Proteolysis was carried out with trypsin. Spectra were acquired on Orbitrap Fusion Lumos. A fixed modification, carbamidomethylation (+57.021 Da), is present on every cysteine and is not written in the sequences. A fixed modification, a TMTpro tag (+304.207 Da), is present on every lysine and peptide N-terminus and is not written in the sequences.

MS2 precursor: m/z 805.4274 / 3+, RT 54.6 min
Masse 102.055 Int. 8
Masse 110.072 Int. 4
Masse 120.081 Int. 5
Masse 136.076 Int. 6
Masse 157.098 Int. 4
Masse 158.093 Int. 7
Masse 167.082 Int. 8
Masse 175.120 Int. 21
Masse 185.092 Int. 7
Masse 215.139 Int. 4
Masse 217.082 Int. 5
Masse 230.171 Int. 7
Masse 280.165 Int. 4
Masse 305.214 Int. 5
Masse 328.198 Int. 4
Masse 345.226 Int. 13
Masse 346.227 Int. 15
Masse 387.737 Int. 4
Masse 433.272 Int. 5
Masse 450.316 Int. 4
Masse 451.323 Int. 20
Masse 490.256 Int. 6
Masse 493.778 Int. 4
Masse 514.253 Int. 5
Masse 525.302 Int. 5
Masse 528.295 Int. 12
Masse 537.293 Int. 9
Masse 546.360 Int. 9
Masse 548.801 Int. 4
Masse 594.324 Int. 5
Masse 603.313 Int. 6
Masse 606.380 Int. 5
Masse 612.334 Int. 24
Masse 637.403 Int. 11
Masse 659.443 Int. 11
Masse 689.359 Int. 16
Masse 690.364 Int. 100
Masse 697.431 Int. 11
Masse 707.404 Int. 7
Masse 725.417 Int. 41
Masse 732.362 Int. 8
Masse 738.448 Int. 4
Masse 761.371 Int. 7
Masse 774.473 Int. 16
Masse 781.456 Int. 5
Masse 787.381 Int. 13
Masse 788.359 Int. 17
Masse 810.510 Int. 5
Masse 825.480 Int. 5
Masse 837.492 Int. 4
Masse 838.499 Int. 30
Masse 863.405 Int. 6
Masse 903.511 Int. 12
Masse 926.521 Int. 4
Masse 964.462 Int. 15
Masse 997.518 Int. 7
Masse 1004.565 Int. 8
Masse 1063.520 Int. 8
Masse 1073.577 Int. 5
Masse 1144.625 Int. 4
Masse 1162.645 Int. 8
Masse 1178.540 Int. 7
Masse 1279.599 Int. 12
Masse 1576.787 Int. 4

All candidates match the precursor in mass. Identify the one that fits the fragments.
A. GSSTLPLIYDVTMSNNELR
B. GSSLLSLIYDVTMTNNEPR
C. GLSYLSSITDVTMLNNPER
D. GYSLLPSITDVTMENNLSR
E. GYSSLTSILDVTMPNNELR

D
Matched b and y ions stand at 6 for A, 1 for B, 4 for C, 13 for D and 3 for E.

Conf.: confident
Peak annotations: 102.055 imm. E; 136.076 imm. Y; 158.093 y1-NH3; 175.120 y1; 305.214 tag ion; 514.253 int. PSITD; 525.302 b2; 594.324 b3-H2O; 603.313 y5; 612.334 b3; 707.404 b4-H2O; 725.417 b4; 732.362 y6; 810.510 a5; 838.499 b5; 863.405 y7; 964.462 y8; 1004.565 b7-H2O; 1063.520 y9; 1178.540 y10; 1279.599 y11; 1576.787 y14